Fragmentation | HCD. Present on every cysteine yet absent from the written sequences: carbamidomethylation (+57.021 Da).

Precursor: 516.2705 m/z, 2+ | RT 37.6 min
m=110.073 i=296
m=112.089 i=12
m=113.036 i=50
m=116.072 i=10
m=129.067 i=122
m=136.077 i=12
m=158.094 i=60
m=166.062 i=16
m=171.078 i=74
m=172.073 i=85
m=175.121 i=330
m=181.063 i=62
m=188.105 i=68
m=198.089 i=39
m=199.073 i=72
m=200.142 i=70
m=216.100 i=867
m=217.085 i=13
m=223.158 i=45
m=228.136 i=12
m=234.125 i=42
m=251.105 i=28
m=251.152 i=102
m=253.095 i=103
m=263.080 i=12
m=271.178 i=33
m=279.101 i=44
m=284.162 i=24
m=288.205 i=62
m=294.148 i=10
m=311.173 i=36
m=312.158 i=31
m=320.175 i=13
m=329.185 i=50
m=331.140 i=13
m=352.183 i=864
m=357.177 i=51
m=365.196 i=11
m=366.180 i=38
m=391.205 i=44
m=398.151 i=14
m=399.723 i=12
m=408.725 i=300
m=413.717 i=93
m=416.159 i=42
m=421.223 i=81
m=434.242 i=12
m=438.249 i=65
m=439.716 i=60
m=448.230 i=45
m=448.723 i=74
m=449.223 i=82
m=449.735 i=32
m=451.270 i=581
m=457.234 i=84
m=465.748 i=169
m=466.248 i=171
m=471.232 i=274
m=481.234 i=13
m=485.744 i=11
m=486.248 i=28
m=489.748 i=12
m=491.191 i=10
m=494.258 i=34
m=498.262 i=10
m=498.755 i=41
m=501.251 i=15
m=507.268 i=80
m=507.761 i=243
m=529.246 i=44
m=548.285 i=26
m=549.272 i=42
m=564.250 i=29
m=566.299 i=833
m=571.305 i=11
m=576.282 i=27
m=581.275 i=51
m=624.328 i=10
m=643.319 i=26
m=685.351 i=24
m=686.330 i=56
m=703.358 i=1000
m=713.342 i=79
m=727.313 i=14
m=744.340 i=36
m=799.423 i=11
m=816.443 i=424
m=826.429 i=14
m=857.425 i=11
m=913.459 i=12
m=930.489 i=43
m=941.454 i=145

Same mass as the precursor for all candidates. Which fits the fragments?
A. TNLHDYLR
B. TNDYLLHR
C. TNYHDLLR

The peptide is TNLHDYLR (A).

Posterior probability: 0.99
What each peak is: 703.36 is y5, 216.10 is b2, 352.18 is y5++, 566.30 is y4, 451.27 is y3, 816.44 is y6, 175.12 is y1, 408.73 is y6++, 110.07 is Imm-H, 507.76 is precursor-NH3++, 466.25 is b4, 465.75 is y7++, 253.10 is int(HD), 251.15 is int(LH), 457.23 is y7-NH3++, 449.22 is b4-NH3, 507.27 is precursor-H2O++, 199.07 is b2-NH3, 200.14 is int(NL-CO), 188.11 is a2, 438.25 is a4, 288.21 is y2, 158.09 is y1-NH3, 686.33 is y5-NH3, 581.28 is b5, 329.19 is b3, 448.23 is b4-H2O, 223.16 is int(LH-CO), 279.10 is int(DY), 529.25 is int(LHDY), 930.49 is y7, 416.16 is int(HDY), 549.27 is y4-NH3, 198.09 is b2-H2O, 366.18 is int(LHD), 744.34 is b6, 311.17 is b3-H2O, 271.18 is y2-NH3, 312.16 is b3-NH3, 564.25 is b5-NH3, 251.11 is int(DY-CO), 548.29 is y4-H2O, 685.35 is y5-H2O, 727.31 is b6-NH3, 399.72 is y6-H2O++, 913.46 is y7-NH3, 136.08 is Imm-Y, 228.14 is int(NL), 112.09 is Imm-R-NH3, 434.24 is y3-NH3, 365.20 is int(NLH), 799.42 is y6-NH3, 857.43 is b7